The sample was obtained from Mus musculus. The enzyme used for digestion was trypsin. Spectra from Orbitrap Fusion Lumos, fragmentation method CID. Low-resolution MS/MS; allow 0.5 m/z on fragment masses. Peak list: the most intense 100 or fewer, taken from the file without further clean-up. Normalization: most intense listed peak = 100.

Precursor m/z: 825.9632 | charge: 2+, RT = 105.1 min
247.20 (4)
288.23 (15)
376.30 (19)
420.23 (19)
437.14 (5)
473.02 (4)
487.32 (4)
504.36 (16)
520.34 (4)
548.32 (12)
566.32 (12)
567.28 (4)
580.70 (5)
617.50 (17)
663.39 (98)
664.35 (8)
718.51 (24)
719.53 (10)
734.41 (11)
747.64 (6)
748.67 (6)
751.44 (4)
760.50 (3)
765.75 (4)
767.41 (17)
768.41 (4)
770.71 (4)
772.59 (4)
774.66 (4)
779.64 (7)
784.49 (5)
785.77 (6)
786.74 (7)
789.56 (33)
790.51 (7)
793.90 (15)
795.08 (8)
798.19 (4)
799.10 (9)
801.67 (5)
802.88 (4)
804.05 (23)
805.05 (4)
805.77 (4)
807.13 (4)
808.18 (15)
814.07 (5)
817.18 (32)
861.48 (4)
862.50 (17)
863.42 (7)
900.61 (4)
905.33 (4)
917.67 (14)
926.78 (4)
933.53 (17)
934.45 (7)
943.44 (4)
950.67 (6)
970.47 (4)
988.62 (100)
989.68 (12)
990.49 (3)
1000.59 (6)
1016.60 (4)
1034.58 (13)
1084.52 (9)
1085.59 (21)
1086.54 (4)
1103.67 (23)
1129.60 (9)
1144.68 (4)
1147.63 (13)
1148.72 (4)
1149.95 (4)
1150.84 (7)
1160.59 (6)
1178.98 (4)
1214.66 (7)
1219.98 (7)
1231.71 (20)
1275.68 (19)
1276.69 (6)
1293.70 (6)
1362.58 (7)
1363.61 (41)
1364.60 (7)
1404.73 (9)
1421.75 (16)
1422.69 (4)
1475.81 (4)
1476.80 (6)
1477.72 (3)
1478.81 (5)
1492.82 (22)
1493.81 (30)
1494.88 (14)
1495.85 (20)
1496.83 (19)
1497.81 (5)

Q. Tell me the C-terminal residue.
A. Lysine, written K.

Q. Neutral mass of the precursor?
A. Multiplying (m/z − 1.00728) by 2 gives a neutral mass of 1649.912 Da.

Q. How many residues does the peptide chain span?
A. A total of 10 residues.

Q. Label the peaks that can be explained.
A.
m/z 376.30: y_1
m/z 504.36: y_2
m/z 617.50: y_3
m/z 718.51: y_4
m/z 789.56: y_5
m/z 917.67: y_6
m/z 988.62: y_7
m/z 1103.67: y_8
m/z 1231.71: y_9
m/z 420.23: b_1
m/z 548.32: b_2
m/z 663.39: b_3
m/z 734.41: b_4
m/z 862.50: b_5
m/z 933.53: b_6
m/z 1034.58: b_7
m/z 1147.63: b_8
m/z 1275.68: b_9
m/z 487.32: y_2-NH3
m/z 772.59: y_5-NH3
m/z 900.61: y_6-NH3
m/z 1085.59: y_8-H2O
m/z 1214.66: y_9-NH3
m/z 1016.60: b_7-H2O
m/z 1129.60: b_8-H2O
m/z 520.34: a_2
m/z 817.18: precursor-H2O(2+)
m/z 664.35: b_3 M+1
m/z 719.53: y_4 M+1
m/z 790.51: y_5 M+1
m/z 863.42: b_5 M+1
m/z 934.45: b_6 M+1
m/z 989.68: y_7 M+1
m/z 1086.54: y_8-H2O M+1
m/z 1148.72: b_8 M+1
m/z 1276.69: b_9 M+1

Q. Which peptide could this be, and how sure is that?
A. [TMT6plex]-W[Trp->Kynurenin]QDAQATLQK[TMT6plex] 90%

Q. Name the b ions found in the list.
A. b1, b2, b3, b4, b5, b6, b7, b8 and b9.

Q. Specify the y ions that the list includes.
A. y1, y2, y3, y4, y5, y6, y7, y8 and y9.

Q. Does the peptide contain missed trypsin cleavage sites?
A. The peptide contains none.

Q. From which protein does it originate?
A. Sorting nexin-1 (Snx1, Q9WV80), residues 420 to 429.